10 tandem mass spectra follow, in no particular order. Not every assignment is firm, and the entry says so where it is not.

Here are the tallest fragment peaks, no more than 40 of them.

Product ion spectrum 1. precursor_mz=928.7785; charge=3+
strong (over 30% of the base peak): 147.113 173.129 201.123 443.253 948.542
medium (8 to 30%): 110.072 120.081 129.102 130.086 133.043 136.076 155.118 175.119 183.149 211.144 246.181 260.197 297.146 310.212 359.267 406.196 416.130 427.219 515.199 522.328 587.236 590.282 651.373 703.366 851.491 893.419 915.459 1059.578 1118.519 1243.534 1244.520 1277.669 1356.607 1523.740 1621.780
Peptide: LSN(+0.98)GDTFLHM(+15.99)TLC(+57.02)SNQPSLEYIVK - fair, 80%
Ions assigned: 110.072 imm H | 120.081 imm F | 129.102 y1-H2O | 130.086 y1-NH3 | 133.043 imm C(cam) | 136.076 imm Y | 147.113 y1 | 173.129 a2 | 201.123 b2 | 246.181 y2 | 359.267 y3 | 406.196 int(LEY) | 427.219 int(PSLE) | 522.328 y4 | 590.282 int(PSLEY) | 651.373 y5 | 703.366 int(PSLEYI) | 851.491 y7 | 948.542 y8 | 1059.578 y9-NH3 | 1277.669 y11

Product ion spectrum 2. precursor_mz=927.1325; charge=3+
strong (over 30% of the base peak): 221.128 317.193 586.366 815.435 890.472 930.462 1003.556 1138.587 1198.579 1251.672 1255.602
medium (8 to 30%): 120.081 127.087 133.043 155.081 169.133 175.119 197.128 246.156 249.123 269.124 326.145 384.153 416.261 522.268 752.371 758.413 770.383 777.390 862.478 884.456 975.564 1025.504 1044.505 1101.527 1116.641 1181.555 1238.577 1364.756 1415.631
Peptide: TFPVSTHPSALIIC(+57.02)GPGNN(+0.98)GGDGLVAAR - firm, 99%
Calculated mass: 2778.3759 Da
Matched intensity: 84%
Ions assigned: 120.081 imm F | 127.087 int(GP-CO) | 133.043 imm C(cam) | 155.081 int(GP) | 169.133 int(PV-CO) | 175.119 y1 | 197.128 int(PV) | 221.128 a2 | 246.156 y2 | 249.123 b2 | 269.124 int(PGN) | 317.193 y3 | 326.145 int(STH) | 384.153 int(PGNN(+0.98)) | 416.261 y4 | 522.268 int(PVSTH) | 586.366 y6 | 752.371 b7-H2O | 758.413 y8 | 770.383 b7 | 815.435 y9 | 930.462 y10 | 1025.504 b10 | 1044.505 y11 | 1101.527 y12 | 1138.587 b11 | 1181.555 y13-NH3 | 1198.579 y13 | 1238.577 y14-NH3 | 1251.672 b12 | 1255.602 y14 | 1364.756 b13 | 1415.631 y15

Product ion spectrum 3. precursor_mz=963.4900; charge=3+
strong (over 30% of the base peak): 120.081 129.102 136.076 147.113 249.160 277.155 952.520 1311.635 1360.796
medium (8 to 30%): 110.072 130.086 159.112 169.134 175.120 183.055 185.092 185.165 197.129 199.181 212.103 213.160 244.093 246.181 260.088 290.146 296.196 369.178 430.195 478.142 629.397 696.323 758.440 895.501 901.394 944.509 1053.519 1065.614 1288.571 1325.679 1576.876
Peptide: LYTTGAC(+57.02)GMEIISEPVVIGHEGAGVVVK at M+2 - good, 90%
Calculated mass: 2885.4667 Da
Matched intensity: 64%
Ions assigned: 110.072 imm H | 129.102 y1-H2O | 130.086 y1-NH3 | 136.076 imm Y | 147.113 y1 | 169.134 int(PV-CO) | 185.165 int(VI-CO) | 197.129 int(PV) | 213.160 int(VI) | 246.181 y2 | 249.160 a2 | 277.155 b2 | 296.196 int(PVV) | 478.142 int(C(+57.02)GME) | 629.397 y7 | 758.440 y8 | 895.501 y9 | 952.520 y10 | 1065.614 y11 | 1360.796 y14 | 1576.876 y16

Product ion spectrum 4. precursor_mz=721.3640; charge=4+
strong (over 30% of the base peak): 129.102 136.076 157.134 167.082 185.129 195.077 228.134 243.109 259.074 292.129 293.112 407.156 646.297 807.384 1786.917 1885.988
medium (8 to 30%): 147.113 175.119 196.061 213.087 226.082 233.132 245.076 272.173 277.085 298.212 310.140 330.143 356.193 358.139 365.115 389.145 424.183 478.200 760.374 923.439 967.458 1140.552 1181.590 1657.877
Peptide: ALSDHHVYLEGTLLKPNM(+15.99)VTPGQGC(+57.02)K at M+1 - tentative, 60%
Ions assigned: 129.102 y1-H2O | 136.076 imm Y | 147.113 y1 | 157.134 a2 | 185.129 b2 | 243.109 int(GQG) | 646.297 y6 | 760.374 b7 | 923.439 b8 | 1140.552 y11-CH4SO

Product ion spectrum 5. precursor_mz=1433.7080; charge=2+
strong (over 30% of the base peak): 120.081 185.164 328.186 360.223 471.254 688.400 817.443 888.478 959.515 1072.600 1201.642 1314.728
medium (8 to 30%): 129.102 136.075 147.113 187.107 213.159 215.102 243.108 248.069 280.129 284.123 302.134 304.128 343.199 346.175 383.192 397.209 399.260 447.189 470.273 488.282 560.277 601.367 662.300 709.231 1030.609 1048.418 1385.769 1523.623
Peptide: LVDVSYGGEN(+0.98)GFNQAIELAAESLQNVK - fair, 75%; LVDVSYGGENGFN(+0.98)QAIELAAESLQNVK - speculative, 15%
Ions assigned under the best match: 120.081 imm F | 129.102 y1-H2O | 136.075 imm Y | 147.113 y1 | 185.164 a2 | 187.107 int(VS) | 213.159 b2 | 215.102 int(VD) | 243.108 int(NQ) | 284.123 int(DVS-H2O) | 302.134 int(DVS) | 328.186 b3 | 343.199 y3-NH3 | 360.223 y3 | 470.273 y4-H2O | 471.254 y4-NH3 | 488.282 y4 | 601.367 y5 | 688.400 y6 | 817.443 y7 | 888.478 y8 | 959.515 y9 | 1072.600 y10 | 1201.642 y11 | 1314.728 y12 | 1385.769 y13

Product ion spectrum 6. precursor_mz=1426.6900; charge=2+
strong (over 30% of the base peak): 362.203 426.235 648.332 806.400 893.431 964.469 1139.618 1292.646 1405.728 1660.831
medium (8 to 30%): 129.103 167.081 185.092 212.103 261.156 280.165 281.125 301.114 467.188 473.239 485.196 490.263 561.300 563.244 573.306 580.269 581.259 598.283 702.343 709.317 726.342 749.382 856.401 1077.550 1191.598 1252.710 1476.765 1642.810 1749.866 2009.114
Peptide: ADNPSLQFETAW(+15.99)ALTNIASGTSAQTNK - fair, 75%
Ions assigned: 129.103 y1-H2O | 167.081 int(PS-H2O) | 185.092 int(PS) | 212.103 int(NP) | 261.156 y2 | 301.114 b3 | 362.203 y3 | 426.235 int(PSLQ) | 467.188 b5-H2O | 473.239 y4-NH3 | 485.196 b5 | 490.263 y4 | 561.300 y5 | 573.306 int(PSLQF) | 580.269 b6-H2O | 581.259 b6-NH3 | 598.283 b6 | 648.332 y6 | 702.343 int(PSLQFE) | 709.317 b7-NH3 | 726.342 b7 | 749.382 y7 | 806.400 y8 | 893.431 y9 | 964.469 y10 | 1077.550 y11 | 1191.598 y12 | 1292.646 y13 | 1405.728 y14 | 1476.765 y15 | 1660.831 y16-H2O | 1749.866 y17

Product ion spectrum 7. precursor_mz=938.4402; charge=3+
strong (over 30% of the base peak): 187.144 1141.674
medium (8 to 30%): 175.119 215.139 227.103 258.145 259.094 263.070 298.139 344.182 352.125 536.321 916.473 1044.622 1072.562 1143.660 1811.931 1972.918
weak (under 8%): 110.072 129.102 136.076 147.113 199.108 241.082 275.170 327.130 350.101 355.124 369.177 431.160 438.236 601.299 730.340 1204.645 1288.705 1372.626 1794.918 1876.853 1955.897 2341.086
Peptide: TIEEPEAAPQTNHNFW(+3.99)TIEYYQK - speculative, 35%
Ions assigned: 110.072 imm H | 129.102 y1-H2O | 136.076 imm Y | 147.113 y1 | 187.144 a2 | 215.139 b2 | 258.145 y2-NH3 | 275.170 y2 | 298.139 int(PEA) | 344.182 b3 | 369.177 int(PEAA) | 438.236 y3 | 601.299 y4 | 730.340 y5 | 1955.897 y15-NH3 | 1972.918 y15 | 2341.086 y19

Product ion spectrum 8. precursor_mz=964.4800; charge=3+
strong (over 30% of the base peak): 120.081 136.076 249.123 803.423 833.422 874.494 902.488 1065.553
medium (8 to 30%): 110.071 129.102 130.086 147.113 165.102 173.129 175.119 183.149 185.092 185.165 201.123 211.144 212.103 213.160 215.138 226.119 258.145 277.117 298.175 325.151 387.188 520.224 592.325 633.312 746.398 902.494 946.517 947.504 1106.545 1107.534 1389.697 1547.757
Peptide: FEPPLFHPNVYPSGTVC(+57.02)LSLLDEEK at M+3 - good, 90%
Calculated mass: 2887.4102 Da
Matched intensity: 62%
Protein's organism: Spodoptera frugiperda
Ions assigned: 110.071 imm H | 120.081 imm F | 129.102 y1-H2O | 130.086 y1-NH3 | 136.076 imm Y | 147.113 y1 | 173.129 int(TV-CO) | 183.149 int(PL-CO) | 185.092 int(PS) | 201.123 int(TV) | 211.144 int(PL) | 212.103 int(PN) | 249.123 a2 | 258.145 y2-H2O | 277.117 b2 | 387.188 y3-H2O | 520.224 y4 | 592.325 int(PPLFH) | 633.312 y5 | 746.398 y6 | 833.422 y7 | 946.517 y8 | 1106.545 y9 | 1547.757 y14

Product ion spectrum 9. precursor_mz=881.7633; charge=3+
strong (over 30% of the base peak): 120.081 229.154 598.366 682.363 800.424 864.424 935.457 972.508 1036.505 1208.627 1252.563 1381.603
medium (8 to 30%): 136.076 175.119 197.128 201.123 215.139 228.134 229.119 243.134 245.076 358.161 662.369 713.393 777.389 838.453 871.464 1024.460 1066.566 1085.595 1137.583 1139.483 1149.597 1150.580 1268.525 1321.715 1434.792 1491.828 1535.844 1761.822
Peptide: IEN(+0.98)HQGMVNLDEIITASDGIM(+15.99)VAR - fair, 75%; IENHQGMVN(+0.98)LDEIITASDGIM(+15.99)VAR - speculative, 20%
Protein's organism: Spodoptera frugiperda
Ions assigned under the best match: 175.119 y1 | 215.139 a2 | 243.134 b2 | 358.161 b3 | 598.366 y6-CH4SO | 662.369 y6 | 713.393 y7-CH4SO | 777.389 y7 | 800.424 y8-CH4SO | 864.424 y8 | 871.464 y9-CH4SO | 935.457 y9 | 972.508 y10-CH4SO | 1024.460 b9 | 1036.505 y10 | 1085.595 y11-CH4SO | 1149.597 y11 | 1252.563 b11 | 1381.603 b12 | 1761.822 b16-H2O

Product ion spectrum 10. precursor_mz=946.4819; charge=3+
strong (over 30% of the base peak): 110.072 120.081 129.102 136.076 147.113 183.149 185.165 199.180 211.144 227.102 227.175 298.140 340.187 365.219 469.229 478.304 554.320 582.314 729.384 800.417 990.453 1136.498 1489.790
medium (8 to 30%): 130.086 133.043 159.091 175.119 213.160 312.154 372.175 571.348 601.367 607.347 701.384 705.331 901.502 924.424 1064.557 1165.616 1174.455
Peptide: IVPLEDFGGAHPDPNLTYAADLVN(+0.98)AVK - tentative, 50%
Ions assigned: 110.072 imm H | 120.081 imm F | 129.102 y1-H2O | 130.086 y1-NH3 | 136.076 imm Y | 147.113 y1 | 185.165 a2 | 213.160 b2 | 340.187 int(PLE) | 901.502 y9 | 1064.557 y10 | 1165.616 y11 | 1489.790 y14

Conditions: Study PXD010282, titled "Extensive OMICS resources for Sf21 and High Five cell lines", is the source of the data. The study covers Spodoptera frugiperda and Trichoplusia ni. Protein digestion was performed with trypsin. Charge deconvolution was applied to those fragments whose charge was readable.